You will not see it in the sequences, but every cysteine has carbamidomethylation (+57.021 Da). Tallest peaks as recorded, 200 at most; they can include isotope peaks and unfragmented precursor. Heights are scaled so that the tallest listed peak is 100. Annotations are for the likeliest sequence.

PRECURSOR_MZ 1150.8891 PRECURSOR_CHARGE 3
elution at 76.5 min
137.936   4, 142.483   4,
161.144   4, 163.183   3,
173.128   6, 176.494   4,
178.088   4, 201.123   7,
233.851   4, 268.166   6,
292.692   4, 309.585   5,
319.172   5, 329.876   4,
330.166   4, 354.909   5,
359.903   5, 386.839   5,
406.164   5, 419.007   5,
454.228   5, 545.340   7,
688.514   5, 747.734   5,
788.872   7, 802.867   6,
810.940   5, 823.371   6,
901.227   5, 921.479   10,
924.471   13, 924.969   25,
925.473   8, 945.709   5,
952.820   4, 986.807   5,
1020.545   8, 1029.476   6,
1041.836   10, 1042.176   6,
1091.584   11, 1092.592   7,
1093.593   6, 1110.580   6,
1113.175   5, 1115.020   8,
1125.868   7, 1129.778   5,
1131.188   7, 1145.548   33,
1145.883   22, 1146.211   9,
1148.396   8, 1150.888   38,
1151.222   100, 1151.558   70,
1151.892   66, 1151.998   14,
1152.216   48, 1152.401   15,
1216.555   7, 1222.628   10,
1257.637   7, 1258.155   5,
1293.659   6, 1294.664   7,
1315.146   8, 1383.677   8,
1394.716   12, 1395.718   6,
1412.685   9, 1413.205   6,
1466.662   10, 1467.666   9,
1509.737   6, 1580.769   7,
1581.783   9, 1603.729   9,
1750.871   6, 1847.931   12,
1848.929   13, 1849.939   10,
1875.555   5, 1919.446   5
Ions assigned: y3 319.172; y5 545.340; y8 921.479; y9 1020.545; y10 1091.584; y11 1222.628; y12 1293.659; y13 1394.716; y14 1509.737; y15 1580.769; y17 1750.871; y18 1847.931; y18 2+ 924.471; b2 201.123; b3 330.166; b8 823.371; b14 1466.662; b15 1603.729; b22 2+ 1115.020; a2 173.128; precursor 3+ 1150.888; int. PGL 268.166; int. PGLAD 454.228; y18 2+ isotope 924.969; y18 2+ 2nd isotope 925.473; y10 isotope 1092.592; y10 2nd isotope 1093.593; precursor 3+ isotope 1151.222; precursor 3+ 2nd isotope 1151.558; precursor 3+ 3rd isotope 1151.892; y12 isotope 1294.664; y13 isotope 1395.718; b14 isotope 1467.666; y15 isotope 1581.783; y18 isotope 1848.929; y18 2nd isotope 1849.939
Peptide call: SLEANNGHDGTWIAHPGLADTAMAVFNDILGSR
Chance of being right: 99%
Elemental formula: C149H228N44O49S
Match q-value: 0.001
From protein: Malate synthase A (aceB, P08997)
Neutral mass: 3449.645 Da
Order taken from the database: S1-L2, A4-H8, D9-A14, G17-L18, F26-D28, G31-R33

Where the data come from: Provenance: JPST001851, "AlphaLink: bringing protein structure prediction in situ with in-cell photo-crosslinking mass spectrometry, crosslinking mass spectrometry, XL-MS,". Biological source: Escherichia coli. For digestion, trypsin was used. MS used: Orbitrap Fusion Lumos.